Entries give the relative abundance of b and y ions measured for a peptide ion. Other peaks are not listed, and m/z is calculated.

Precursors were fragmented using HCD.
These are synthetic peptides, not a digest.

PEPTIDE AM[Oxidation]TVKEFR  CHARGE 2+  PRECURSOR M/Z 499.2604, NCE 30
175.12 33 y1
219.08 34 b2
290.17 6 y4++
320.13 16 b3
322.19 60 y2
339.70 2 y5++
390.22 34 y6++
419.20 2 b4
451.23 20 y3
463.74 24 y7++
579.32 64 y4
676.33 13 b6
678.39 34 y5
779.44 100 y6
823.40 5 b7

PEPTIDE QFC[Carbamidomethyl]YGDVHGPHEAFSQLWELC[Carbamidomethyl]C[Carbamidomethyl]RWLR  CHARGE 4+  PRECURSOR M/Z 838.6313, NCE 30
175.12 21 y1
276.13 25 b2
532.27 17 y7++
689.83 11 y9++
731.02 18 y16+++
746.37 6 y10++
763.37 10 y17+++
782.37 37 y18+++
810.40 11 y11++
828.06 41 y19+++
853.92 21 y12++
861.08 46 y20+++
899.43 19 y21+++
918.43 100 y22+++
927.45 27 y13++
962.97 42 y14++
972.79 63 y23+++
1026.13 50 y24+++
1027.49 59 y15++
1096.02 12 y16++
1144.55 30 y17++
1173.06 61 y18++
1241.59 13 y19++

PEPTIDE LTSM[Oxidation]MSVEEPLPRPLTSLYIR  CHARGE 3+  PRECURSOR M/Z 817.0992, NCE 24
175.12 4 y1
215.14 18 b2
302.17 5 b3
449.21 7 b4
580.25 8 b5
608.36 13 y10++
713.43 51 y12++
766.35 5 b7
777.95 26 y13++
842.48 67 y14++
892.01 31 y15++
935.53 100 y16++
1000.02 3 b18++
1001.05 40 y17++
1074.56 14 y18++
1118.08 37 y19++
1168.60 7 y20++

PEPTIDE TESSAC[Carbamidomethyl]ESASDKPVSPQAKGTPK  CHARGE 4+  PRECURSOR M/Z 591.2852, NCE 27
231.10 44 b2
244.17 1 y2
318.13 5 b3
413.74 7 y8++
457.26 2 y9++
533.29 3 y16+++
555.32 6 y11++
576.30 3 y17+++
619.37 3 y12++
629.65 22 y18+++
653.33 16 y19+++
676.88 2 y13++
682.34 19 y20+++
711.35 100 y21+++
720.40 9 y14++
754.36 4 y22+++
755.91 7 y15++
799.43 16 y16++
826.48 4 y8
863.95 10 y17++
913.51 2 y9
943.97 11 y18++
979.49 6 y19++
1109.63 3 y11

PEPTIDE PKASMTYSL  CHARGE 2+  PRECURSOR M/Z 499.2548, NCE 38
132.10 85 y1
219.13 100 y2
226.15 31 b2
297.19 10 b3
384.22 10 b4
616.31 24 b6
779.38 16 b7
866.41 6 b8

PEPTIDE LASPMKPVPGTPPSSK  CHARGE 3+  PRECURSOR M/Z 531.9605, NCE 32
147.11 8 y1
185.13 69 b2
234.14 5 y2
258.14 20 y5++
272.16 17 b3
308.67 2 y6++
321.18 3 y3
363.20 2 b7++
385.71 51 y8++
418.23 19 y4
461.26 1 b9++
483.77 1 y10++
500.25 2 b5
515.28 100 y5
547.81 17 y11++
613.33 6 y12++
616.33 11 y6
628.35 2 b6
661.86 28 y13++
673.35 21 y7
705.38 41 y14++
725.40 2 b7
740.90 14 y15++
770.40 78 y8
824.47 10 b8
869.47 4 y9
966.53 63 y10
1079.59 1 b11
1094.62 3 y11
1225.66 2 y12

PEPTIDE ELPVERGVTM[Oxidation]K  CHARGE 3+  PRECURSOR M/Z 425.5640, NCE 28
147.11 4 y1
243.13 6 b2
294.15 2 y2
354.20 3 y6++
395.20 3 y3
418.72 16 y7++
468.25 23 y8++
516.78 100 y9++
568.30 1 b5
573.32 1 y10++
836.43 2 y7

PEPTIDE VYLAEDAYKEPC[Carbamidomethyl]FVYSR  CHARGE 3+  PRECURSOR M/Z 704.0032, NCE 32
175.12 9 y1
262.15 6 y2
263.14 97 b2
376.22 20 b3
425.21 15 y3
447.26 3 b4
464.72 11 y7++
524.28 12 y4
529.24 1 y8++
576.30 2 b5
593.29 13 y9++
671.35 14 y5
674.82 8 y10++
691.33 4 b6
710.34 13 y11++
762.37 2 b7
767.85 16 y12++
831.38 9 y6
832.37 28 y13++
867.89 52 y14++
924.44 50 y15++
924.93 54 b15++
925.43 25 b8
928.43 100 y7
1005.97 11 y16++
1057.48 41 y8
1182.57 2 b10
1185.57 21 y9
1348.64 8 y10
1419.67 2 y11
1534.70 2 y12

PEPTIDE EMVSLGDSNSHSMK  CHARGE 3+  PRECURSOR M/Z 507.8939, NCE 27
147.11 5 y1
261.09 15 b2
278.15 3 y2
352.16 1 y6++
360.16 1 b3
365.19 7 y3
395.68 12 y7++
447.19 1 b4
453.19 8 y8++
481.70 94 y9++
502.24 4 y4
538.25 52 y10++
581.76 100 y11++
589.28 6 y5
631.30 32 y12++
696.82 2 y13++
703.32 5 y6
790.35 12 y7
905.38 6 y8
962.40 39 y9
1075.48 3 y10
1162.52 2 y11

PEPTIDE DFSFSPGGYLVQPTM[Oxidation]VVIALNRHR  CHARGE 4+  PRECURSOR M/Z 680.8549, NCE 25
175.12 4 y1
263.10 21 b2
350.13 11 b3
442.59 1 y11+++
474.94 13 y12+++
489.80 2 y8++
497.20 3 b4
517.62 5 y13+++
584.24 6 b5
588.34 4 y15+++
612.85 2 y10++
680.71 10 y18+++
711.90 100 y12++
713.06 50 y19+++
742.07 17 y20+++
775.93 50 y13++
820.11 2 y22+++
825.47 30 y14++
882.01 8 y15++
958.39 9 b9
963.54 4 y16++
1020.56 3 y18++
1069.09 2 y19++
1071.48 8 b10

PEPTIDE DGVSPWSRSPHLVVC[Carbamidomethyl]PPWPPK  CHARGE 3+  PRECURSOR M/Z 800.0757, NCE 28
147.11 12 y1
244.17 13 y2
272.12 7 b3
341.22 100 y3
359.16 15 b4
603.79 64 b11++
660.33 31 b12++
709.86 23 b13++
721.40 22 y6
759.40 30 b14++
839.41 32 b15++
881.43 18 y7
936.46 12 b17++
980.50 18 y8
1020.54 27 y17++
1029.50 18 b18++
1064.05 16 y18++
1079.57 20 y9